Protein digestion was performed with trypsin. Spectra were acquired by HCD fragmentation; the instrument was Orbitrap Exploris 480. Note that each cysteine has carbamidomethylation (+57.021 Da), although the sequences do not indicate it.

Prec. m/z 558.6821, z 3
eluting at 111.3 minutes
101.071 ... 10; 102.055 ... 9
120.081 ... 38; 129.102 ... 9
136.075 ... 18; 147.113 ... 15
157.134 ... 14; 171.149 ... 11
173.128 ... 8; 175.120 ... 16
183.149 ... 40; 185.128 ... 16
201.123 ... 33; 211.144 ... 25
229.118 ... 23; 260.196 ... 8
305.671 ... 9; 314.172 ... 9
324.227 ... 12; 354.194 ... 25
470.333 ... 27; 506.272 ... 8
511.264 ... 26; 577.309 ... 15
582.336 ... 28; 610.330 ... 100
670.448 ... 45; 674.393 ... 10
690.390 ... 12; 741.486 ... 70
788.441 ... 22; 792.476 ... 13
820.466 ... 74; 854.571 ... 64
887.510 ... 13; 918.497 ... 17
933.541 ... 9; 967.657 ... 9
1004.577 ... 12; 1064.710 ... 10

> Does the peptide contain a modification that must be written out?
No modification to report.

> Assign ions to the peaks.
Q immonium 101.071 | a1 102.055 | y1-H2O 129.102 | y1 147.113 | int LA-CO 157.134 | int LS-CO 173.128 | int PI-CO 183.149 | int LA 185.128 | int LS 201.123 | int PI 211.144 | y2 260.196 | b5++ 305.671 | int PIL 324.227 | b6++ 354.194 | y4 470.333 | b4 511.264 | a5 582.336 | b5 610.330 | y6 670.448 | y7 741.486 | a7 792.476 | b7 820.466 | y8 854.571 | b8 933.541 | y9 967.657 | b9 1004.577 | y10 1064.710

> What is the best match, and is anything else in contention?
{"ERPQVPILALSPIIK": "secure"}

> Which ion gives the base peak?
Ion b5 is the peak at m/z 610.330: the first 5 residues (ERPQV), charge 1+.